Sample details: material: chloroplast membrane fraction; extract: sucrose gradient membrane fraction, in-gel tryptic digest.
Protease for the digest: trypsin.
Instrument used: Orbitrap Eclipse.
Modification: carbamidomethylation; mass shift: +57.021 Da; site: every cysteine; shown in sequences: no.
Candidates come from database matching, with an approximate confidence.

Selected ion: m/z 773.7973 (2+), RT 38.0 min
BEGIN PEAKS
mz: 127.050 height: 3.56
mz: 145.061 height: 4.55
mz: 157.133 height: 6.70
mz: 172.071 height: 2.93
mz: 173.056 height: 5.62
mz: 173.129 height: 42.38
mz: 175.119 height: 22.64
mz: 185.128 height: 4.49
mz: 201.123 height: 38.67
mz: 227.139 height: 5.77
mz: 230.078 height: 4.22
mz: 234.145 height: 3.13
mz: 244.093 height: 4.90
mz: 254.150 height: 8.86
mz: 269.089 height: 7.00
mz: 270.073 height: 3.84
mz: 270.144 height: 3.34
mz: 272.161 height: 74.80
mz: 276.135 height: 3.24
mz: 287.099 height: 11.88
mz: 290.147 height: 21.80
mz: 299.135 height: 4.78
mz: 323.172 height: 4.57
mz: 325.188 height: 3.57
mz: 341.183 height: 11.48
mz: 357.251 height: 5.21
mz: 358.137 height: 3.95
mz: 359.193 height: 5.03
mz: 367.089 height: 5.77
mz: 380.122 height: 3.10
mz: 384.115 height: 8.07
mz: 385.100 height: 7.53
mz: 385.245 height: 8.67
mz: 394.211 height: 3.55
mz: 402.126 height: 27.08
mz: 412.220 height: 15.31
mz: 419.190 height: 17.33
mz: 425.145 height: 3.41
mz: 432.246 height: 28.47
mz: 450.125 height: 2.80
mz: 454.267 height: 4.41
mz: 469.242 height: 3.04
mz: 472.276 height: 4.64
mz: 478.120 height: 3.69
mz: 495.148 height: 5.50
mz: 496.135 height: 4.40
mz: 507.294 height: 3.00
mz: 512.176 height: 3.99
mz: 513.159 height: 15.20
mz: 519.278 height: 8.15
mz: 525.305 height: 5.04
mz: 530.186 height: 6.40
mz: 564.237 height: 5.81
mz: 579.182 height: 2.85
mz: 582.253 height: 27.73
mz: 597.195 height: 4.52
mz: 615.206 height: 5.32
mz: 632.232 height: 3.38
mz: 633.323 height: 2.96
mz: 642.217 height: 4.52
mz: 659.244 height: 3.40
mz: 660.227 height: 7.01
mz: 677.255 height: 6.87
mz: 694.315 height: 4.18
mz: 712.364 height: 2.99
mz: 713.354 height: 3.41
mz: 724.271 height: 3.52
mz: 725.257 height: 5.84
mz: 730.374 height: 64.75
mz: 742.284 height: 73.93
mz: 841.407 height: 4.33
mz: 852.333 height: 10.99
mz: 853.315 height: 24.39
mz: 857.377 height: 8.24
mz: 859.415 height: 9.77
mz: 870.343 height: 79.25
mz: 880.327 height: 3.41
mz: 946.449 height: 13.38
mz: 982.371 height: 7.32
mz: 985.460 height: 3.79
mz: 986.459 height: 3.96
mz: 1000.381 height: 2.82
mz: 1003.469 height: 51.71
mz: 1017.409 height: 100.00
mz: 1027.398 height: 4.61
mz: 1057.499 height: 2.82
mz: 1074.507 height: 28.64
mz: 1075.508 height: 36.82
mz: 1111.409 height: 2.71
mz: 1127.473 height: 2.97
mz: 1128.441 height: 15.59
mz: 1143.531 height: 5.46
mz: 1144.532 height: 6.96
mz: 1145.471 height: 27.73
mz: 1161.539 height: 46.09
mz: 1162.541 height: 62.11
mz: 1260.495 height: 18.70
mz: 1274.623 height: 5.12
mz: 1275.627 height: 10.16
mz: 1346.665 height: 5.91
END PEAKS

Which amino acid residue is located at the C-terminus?
Residue: arginine (R).

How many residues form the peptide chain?
Its length is 12 residues.

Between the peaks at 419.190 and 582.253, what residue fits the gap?
The residue mass of tyrosine (Y) is 163.063, which matches the gap of 163.063.

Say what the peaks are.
[(175.119, "y1 +R"), (290.147, "y2 +D"), (419.190, "y3 +E"), (582.253, "y4 +Y"), (742.284, "y5 +C"), (870.343, "y6 +Q"), (1017.409, "y7 +F"), (1145.471, "y8 +Q"), (1260.495, "y9 +D"), (173.056, "b2 +DG"), (287.099, "b3 +N"), (402.126, "b4 +D"), (530.186, "b5 +Q"), (677.255, "b6 +F"), (564.237, "y4-H2O"), (724.271, "y5-H2O"), (725.257, "y5-NH3"), (852.333, "y6-H2O"), (853.315, "y6-NH3"), (1000.381, "y7-NH3"), (1128.441, "y8-NH3"), (269.089, "b3-H2O"), (270.073, "b3-NH3"), (384.115, "b4-H2O"), (385.100, "b4-NH3"), (512.176, "b5-H2O"), (513.159, "b5-NH3"), (659.244, "b6-H2O"), (660.227, "b6-NH3"), (145.061, "a2"), (172.071, "internal GN"), (230.078, "internal ND"), (244.093, "internal DQ"), (276.135, "internal QF"), (358.137, "internal NDQ")]

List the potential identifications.
DGNDQFQCYEDR
Probability correct: 0.99
Likely interfering peptide: SLALSAGSEPNSPTSK [z=2] - b2 201.123, y2 234.145, b3 272.161, b4 385.245, y4 432.246, b5 472.276, y5 519.278, y6 633.323, y7 730.374, y8 859.415, y9 946.449, y10 1003.469, y11 1074.507, y12 1161.539, y13 1274.623